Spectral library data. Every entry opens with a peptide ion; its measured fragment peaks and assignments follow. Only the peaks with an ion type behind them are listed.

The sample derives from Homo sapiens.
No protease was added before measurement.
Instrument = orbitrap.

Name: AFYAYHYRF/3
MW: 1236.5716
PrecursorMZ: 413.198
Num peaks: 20
110.0713 29 immonium H
120.0808 100 immonium F
136.0757 90 immonium Y
191.1179 25 a2+
207.1129 24 int(YA-CO)
235.1077 5 int(YA)
273.1353 5 int(YH-CO)
301.1295 12 int(YH)
303.1455 3 y4-NH3++
322.1877 4 y2+
372.1662 5 int(AYH)
457.2312 3 int(HYR)
485.2502 22 y3+
510.2417 3 y7++
605.2827 6 y4-NH3+
622.3098 56 y4+
785.3730 42 y5+
839.3845 4 y6-NH3+
856.4108 36 y6+
1019.4766 7 y7+
Confidence: 90%

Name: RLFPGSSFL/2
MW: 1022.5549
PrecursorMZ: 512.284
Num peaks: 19
120.0808 100 immonium F
132.1019 16 y1+
155.0815 2 int(PG)
207.1129 8 int(SF-CO)
235.1080 3 int(SF)
253.1662 3 b2-NH3+
270.1929 3 b2+
279.1708 7 y2+
389.2661 10 a3+
417.2609 23 b3+
571.3359 10 b5+
630.3726 7 a6+
640.3555 13 b6-H2O+
658.3672 6 b6+
717.4040 47 a7+
727.3883 28 b7-H2O+
745.3986 31 b7+
864.4722 41 a8+
892.4674 6 b8+
Confidence: 99%